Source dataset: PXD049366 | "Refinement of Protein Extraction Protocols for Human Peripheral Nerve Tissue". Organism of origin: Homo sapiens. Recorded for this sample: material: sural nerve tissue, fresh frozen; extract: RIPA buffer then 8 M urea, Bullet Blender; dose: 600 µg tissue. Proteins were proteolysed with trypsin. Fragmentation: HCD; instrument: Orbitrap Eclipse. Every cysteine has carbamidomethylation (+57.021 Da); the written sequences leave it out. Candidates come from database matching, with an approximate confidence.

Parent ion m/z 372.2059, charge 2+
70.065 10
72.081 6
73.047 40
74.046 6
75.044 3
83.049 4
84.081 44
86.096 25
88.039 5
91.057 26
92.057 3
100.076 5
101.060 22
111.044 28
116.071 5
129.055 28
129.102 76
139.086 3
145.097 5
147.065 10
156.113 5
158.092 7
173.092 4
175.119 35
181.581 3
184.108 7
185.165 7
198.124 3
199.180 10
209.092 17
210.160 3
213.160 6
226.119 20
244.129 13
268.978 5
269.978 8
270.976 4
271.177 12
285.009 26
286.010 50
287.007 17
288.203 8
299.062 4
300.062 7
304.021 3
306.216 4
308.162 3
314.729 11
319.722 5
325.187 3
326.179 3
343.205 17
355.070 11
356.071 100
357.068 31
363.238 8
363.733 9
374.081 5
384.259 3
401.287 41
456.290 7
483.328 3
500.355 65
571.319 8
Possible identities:
* ATADPLR (moderate)
Measured neutral mass: 742.397 Da
Fragment matches:
imm P 70.065
imm L/I 86.096
imm D 88.039
a2 145.097
y1-17 158.092
b2 173.092
y1 175.119
b3-18 226.119
b3 244.129
y2-17 271.177
y2 288.203
y5 571.319